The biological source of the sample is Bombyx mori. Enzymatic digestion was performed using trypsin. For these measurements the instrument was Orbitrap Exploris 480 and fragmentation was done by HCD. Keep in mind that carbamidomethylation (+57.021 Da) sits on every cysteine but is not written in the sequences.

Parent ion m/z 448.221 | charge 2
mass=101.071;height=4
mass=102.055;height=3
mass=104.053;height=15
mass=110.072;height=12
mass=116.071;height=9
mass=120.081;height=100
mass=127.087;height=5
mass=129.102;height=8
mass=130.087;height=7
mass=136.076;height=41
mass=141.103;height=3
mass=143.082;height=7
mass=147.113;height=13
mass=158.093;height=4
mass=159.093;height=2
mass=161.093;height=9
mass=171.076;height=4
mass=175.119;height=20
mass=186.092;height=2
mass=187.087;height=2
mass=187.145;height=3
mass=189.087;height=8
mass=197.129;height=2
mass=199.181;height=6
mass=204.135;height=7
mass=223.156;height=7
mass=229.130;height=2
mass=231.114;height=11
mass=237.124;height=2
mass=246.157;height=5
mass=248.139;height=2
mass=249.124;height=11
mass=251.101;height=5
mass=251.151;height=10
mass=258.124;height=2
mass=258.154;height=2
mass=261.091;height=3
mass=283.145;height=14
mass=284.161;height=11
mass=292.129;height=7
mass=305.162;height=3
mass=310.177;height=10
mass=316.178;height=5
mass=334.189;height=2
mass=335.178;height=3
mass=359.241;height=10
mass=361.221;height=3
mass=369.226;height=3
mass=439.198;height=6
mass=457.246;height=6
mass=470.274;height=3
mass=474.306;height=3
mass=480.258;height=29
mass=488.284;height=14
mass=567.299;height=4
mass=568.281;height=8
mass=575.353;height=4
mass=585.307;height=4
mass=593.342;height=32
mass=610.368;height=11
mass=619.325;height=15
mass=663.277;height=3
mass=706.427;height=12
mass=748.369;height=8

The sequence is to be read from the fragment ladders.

The uncharged mass of the precursor at m/z 448.221 (2+) is 894.427 Da.

Take water plus a proton (19.018) as the start and read the y series from the C-terminus:
y1 175.119: +156.101 = R
y2 246.157: +71.038 = A
y3 359.241: +113.084 = L/I
y4 488.284: +129.043 = E
y5 619.325: +131.041 = M
From the final y ion to the full peptide (MH+): 276.11 = a gap, perhaps E + F

From these steps alone: <gap 276.11>MELAR. I and L are not distinguished.

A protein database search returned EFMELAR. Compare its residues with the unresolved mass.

276.11 = EF (calculated 276.111)
Peptide mass: 894.427 Da (calculated).

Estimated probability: 99%
Explained peaks: 175.119 (y1), 246.157 (y2), 359.241 (y3), 488.284 (y4), 619.325 (y5), 158.093 (y1-NH3), 229.130 (y2-NH3), 470.274 (y4-H2O), 102.055 (a1), 249.124 (a2), 104.053 (Imm-M), 120.081 (Imm-F)